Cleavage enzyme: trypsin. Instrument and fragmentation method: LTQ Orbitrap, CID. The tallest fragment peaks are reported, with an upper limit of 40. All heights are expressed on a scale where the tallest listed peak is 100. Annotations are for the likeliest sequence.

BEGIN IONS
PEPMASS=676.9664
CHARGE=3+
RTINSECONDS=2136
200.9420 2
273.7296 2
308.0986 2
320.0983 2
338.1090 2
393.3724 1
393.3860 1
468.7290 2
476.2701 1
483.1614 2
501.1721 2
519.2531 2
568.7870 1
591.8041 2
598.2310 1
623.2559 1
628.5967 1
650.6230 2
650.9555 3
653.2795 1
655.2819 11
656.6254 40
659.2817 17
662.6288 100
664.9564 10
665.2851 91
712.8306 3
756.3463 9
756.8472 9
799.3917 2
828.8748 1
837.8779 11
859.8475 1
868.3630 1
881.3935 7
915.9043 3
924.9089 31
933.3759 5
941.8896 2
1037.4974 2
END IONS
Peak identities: y4 = 476.2701, y7 = 799.3917, y8++ = 468.7290, y9 = 1037.4974, y9++ = 519.2531, y10++ = 568.7870, y12++ = 712.8306, y13++ = 756.3463, y14++ = 837.8779, y15++ = 881.3935, y16++ = 924.9089, b16++ = 941.8896, y14-H2O++ = 828.8748, y16-H2O++ = 915.9043, b15-H2O++ = 868.3630, b16-NH3++ = 933.3759, y13++ isotope = 756.8472
Matches:
- (+43.01)-HSSYSC(+57.02)QVTHEGHTVEK | 90%
Formula: C83H125N27O31S
Error: +0.9 ppm
Matched intensity: 24%
Precursor neutral mass: 2027.877 Da
Residues the ladder does not order: C6-Q7, E11-H13, T14-E16